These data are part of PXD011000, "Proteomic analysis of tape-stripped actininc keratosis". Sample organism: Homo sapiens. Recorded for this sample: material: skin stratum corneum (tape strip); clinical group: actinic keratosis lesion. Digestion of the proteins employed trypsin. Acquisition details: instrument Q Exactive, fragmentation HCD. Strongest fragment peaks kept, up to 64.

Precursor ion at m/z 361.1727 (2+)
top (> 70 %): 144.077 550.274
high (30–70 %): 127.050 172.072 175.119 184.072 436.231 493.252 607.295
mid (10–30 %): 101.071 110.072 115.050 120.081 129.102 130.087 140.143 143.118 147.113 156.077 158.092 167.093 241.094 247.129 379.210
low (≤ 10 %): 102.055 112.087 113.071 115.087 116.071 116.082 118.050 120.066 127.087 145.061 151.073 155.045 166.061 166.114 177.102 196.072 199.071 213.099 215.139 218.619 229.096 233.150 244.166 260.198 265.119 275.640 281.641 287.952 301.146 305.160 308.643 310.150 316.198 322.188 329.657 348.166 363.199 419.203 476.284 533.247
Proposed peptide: [Carbamidomethyl]-GGGGGGFR [90%]
Modified residues: carbamidomethylation on the N-terminus
Chemical formula: C29H44N12O10
Intensity explained: 57%
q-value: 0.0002
Measured neutral mass: 720.331 Da
Residues the ladder does not order: none
Identified fragments:
112.087 Imm-R-NH3
115.050 b1
120.081 Imm-F
144.077 a2
158.092 y1-NH3
172.072 b2
175.119 y1
218.619 y4++
229.096 b3
247.129 y5++
275.640 y6++
305.160 y2-NH3
322.188 y2
379.210 y3
419.203 y4-NH3
436.231 y4
493.252 y5
533.247 y6-NH3
550.274 y6
607.295 y7